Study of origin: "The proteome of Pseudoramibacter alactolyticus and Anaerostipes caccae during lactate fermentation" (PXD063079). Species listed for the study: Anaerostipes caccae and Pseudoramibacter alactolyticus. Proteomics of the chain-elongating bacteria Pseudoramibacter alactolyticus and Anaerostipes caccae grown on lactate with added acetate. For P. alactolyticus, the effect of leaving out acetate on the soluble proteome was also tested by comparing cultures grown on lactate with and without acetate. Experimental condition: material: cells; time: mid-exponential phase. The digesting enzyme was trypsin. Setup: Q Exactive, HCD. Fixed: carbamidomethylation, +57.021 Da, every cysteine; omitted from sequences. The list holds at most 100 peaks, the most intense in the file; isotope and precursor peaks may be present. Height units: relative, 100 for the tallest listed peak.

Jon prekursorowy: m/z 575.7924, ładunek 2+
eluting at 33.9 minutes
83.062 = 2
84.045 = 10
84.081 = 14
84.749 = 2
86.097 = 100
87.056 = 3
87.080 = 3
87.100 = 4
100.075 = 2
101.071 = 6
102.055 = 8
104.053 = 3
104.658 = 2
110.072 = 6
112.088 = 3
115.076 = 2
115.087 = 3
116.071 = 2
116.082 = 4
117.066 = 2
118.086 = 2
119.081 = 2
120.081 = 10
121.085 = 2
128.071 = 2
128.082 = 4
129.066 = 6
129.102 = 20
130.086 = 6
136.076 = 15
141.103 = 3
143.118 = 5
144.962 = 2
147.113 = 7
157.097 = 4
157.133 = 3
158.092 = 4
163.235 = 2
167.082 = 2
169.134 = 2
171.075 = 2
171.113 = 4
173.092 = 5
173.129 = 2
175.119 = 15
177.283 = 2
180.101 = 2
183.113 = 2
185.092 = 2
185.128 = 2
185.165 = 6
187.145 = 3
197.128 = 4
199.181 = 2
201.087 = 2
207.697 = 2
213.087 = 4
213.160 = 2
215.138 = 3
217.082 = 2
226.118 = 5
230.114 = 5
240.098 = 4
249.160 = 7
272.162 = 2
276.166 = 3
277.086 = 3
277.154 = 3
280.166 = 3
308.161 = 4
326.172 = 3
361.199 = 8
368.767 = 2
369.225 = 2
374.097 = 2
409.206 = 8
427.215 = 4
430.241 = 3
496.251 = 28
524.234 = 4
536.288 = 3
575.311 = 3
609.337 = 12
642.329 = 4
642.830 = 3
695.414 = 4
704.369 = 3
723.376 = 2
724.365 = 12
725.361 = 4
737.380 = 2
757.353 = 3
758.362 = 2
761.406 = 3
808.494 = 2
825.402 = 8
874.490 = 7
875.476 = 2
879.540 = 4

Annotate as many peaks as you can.
y1 +R: 175.119
y2 +T: 276.166
y4 +GY: 496.251
y5 +I: 609.337
y6 +D: 724.365
y7 +T: 825.402
b2 +(-17.03)-QT: 213.087
b3 +L: 326.172
b4 +T: 427.215
y1-NH3: 158.092
b3-H2O: 308.161
b4-H2O: 409.206
b5-H2O: 524.234
a1: 84.045
a2: 185.092
int. IG-CO: 143.118
int. IG: 171.113
int. TL-CO: 187.145
int. TL-H2O: 197.128
int. TL: 215.138
int. TD: 217.082
immonium L/I: 86.097
immonium Q: 101.071
immonium R-NH3: 112.088
immonium Y: 136.076
immonium L/I M+1: 87.100

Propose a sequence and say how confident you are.
1) (-17.03)-QTLTDIGYTR (near certain)

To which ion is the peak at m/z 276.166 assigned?
m/z 276.166 is due to y2, that is, the last 2 residues (TR), charge 1+.

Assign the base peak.
m/z 86.097 = immonium L/I; the immonium ion of leucine or isoleucine.

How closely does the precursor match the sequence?
The calculated m/z comes out at 575.7906, for an error of +3.2 ppm.

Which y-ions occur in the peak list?
y1, y2, y4, y5, y6 and y7.